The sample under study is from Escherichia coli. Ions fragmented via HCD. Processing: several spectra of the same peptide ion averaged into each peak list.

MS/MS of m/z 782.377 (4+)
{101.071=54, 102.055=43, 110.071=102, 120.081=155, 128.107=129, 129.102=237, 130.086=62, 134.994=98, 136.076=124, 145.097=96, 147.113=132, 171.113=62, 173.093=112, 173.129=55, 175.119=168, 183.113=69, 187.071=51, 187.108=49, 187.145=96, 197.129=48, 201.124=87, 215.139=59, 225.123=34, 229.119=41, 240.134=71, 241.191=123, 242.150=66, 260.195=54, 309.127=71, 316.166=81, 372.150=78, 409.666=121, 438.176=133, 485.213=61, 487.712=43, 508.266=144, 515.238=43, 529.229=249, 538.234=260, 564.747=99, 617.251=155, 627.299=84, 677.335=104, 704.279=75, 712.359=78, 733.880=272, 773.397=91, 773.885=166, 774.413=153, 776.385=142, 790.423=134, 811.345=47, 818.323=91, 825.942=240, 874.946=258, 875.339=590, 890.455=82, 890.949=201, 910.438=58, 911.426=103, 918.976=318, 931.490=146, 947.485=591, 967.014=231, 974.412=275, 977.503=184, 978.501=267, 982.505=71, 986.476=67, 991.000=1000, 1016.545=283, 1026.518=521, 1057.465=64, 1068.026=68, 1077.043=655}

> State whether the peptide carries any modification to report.
Yes, oxidation on M3.

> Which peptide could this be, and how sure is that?
HFM[Oxidation]NASGGGVTASGGEAILQAEFVRDWFR
Match confidence: very strong
Could also be: none in contention

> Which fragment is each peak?
101.071 = Imm-Q | 102.055 = Imm-E | 110.071 = Imm-H | 120.081 = Imm-F | 145.097 = TA-CO internal | 173.093 = TA internal | 173.129 = VT-CO internal | 175.119 = y1 | 183.113 = VT-H2O internal | 187.071 = GE internal | 201.124 = VT internal | 242.150 = LQ internal | 309.127 = b5++ | 372.150 = b7-H2O++ | 409.666 = b8++ | 438.176 = b9++ | 487.712 = b10++ | 508.266 = y3 | 529.229 = b11-H2O++ | 538.234 = b11++ | 564.747 = b12-H2O++ | 617.251 = b5 | 677.335 = y10++ | 704.279 = b6 | 733.880 = y11++ | 790.423 = y12++ | 811.345 = b9-CH4SO | 818.323 = b8 | 825.942 = y13++ | 875.339 = b9 | 890.455 = y14++ | 918.976 = y15++ | 947.485 = y16++ | 974.412 = b10 | 991.000 = y17++ | 1026.518 = y18++ | 1068.026 = y19-H2O++ | 1077.043 = y19++

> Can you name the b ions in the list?
b5, b6, b8, b9, b10 and b11.